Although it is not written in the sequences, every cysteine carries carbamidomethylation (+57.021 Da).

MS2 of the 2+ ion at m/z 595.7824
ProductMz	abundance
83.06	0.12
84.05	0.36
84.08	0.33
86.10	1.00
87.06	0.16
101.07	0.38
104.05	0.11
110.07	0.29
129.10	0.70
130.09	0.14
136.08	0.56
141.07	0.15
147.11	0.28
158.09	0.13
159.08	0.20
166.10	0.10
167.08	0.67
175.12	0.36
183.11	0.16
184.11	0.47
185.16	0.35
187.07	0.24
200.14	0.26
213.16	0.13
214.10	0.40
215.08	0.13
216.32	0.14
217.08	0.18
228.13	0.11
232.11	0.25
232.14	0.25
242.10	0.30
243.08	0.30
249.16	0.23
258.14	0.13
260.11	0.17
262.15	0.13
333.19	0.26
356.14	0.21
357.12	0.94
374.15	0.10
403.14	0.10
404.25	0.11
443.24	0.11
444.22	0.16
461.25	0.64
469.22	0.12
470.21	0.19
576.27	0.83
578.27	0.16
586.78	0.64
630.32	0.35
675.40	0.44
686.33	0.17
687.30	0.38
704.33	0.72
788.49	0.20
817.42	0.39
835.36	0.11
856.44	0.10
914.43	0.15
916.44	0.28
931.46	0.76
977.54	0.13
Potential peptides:
1. QMNLQDQTGR 0.99
Formula: C46H79N17O18S
Cleavages seen: 8 of 9
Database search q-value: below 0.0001
Protein match: Dynein light chain type 1 2 (EmuJ_000967000, A0A068YI72)
Location: 200-209
Taxon: Echinococcus multilocularis
Order not fixed by the main ion series: Q1-M2
Assignments: {"y1": 175.12, "y2": 232.14, "y3": 333.19, "y4": 461.25, "y5": 576.27, "y6": 704.33, "y7": 817.42, "y8": 931.46, "b2": 260.11, "b3": 374.15, "y1-NH3": 158.09, "y4-H2O": 443.24, "y4-NH3": 444.22, "y6-NH3": 687.30, "y8-NH3": 914.43, "b2-H2O": 242.10, "b2-NH3": 243.08, "b3-H2O": 356.14, "b3-NH3": 357.12, "b4-H2O": 469.22, "b4-NH3": 470.21, "a1": 101.07, "a2": 232.11, "precursor-H2O++": 586.78, "internal-TG-H2O": 141.07, "internal-TG": 159.08, "internal-NL-CO": 200.14, "internal-NL": 228.13, "immonium Q-NH3": 84.05, "immonium L/I": 86.10, "immonium N": 87.06, "immonium M": 104.05}

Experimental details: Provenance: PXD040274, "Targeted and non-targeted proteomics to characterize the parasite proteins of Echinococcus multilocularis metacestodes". Organism: Echinococcus multilocularis. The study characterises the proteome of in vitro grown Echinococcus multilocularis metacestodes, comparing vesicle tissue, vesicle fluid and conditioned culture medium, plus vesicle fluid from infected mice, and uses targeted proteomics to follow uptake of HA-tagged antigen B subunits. Sample conditions: material: metacestode vesicle tissue; method: nanoLC C18, Q Exactive, data-dependent label-free. Enzyme: trypsin. Fragmentation: HCD.